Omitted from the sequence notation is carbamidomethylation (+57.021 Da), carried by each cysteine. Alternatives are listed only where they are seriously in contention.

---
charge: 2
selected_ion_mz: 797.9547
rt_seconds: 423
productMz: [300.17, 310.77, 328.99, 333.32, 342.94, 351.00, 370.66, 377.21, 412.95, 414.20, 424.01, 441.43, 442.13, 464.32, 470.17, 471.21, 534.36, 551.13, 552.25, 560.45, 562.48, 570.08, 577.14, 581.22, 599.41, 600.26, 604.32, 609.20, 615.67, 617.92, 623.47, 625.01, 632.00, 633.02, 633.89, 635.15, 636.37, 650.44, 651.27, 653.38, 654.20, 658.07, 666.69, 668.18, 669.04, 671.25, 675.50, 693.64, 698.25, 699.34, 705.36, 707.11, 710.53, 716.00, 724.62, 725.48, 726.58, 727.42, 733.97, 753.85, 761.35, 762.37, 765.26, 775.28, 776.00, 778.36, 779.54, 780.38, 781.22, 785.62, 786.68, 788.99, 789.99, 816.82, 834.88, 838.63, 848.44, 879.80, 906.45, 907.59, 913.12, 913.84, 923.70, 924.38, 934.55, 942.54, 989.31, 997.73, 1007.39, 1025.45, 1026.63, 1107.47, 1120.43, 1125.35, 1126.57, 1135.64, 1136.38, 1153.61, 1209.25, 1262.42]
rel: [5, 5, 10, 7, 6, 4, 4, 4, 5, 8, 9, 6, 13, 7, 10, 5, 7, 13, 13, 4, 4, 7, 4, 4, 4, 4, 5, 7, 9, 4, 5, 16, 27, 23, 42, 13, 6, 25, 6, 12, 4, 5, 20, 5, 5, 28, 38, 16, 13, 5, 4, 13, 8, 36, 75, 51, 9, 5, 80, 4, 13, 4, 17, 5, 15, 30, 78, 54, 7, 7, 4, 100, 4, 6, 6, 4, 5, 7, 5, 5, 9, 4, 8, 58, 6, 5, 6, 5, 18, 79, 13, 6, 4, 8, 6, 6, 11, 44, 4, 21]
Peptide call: AAGELKTKPTQHSVK (prob. 0.99)
Calculated mass: 1593.8839 Da; Matched intensity: 36%; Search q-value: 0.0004; Source protein: CTP synthase (pyrG, A0A2T5IF39); Residues whose order the peaks leave open: A1-G3, K8-Q11, H12-S13, V14-K15
Interpreted peaks: b4 328.99, a5 414.20, b5-H2O 424.01, b5 442.13, y4 470.17, b6-H2O 552.25, y5-NH3 581.22, y11-H2O++ 625.01, y11++ 633.89, b7 671.25, b13++ 675.50, y12++ 698.25, precursor-H2O++ 788.99, y8-H2O 906.45, y8 924.38, y9-H2O 1007.39, y9 1025.45, y9 13C 1026.63, b11-H2O 1107.47, y10-H2O 1135.64, y10 1153.61

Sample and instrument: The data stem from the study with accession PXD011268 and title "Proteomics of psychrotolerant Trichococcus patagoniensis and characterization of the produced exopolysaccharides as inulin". Taxon: Trichococcus patagoniensis. The sample: strain: DSM 18806T; material: cells; treatment: growth at 0 °C; extract: French press lysate, in-gel tryptic digest; fraction: gel slice b. The digesting enzyme was trypsin. Note that the data were acquired on LTQ Orbitrap with CID fragmentation. Fragment masses are of low resolution, good to about 0.5 m/z.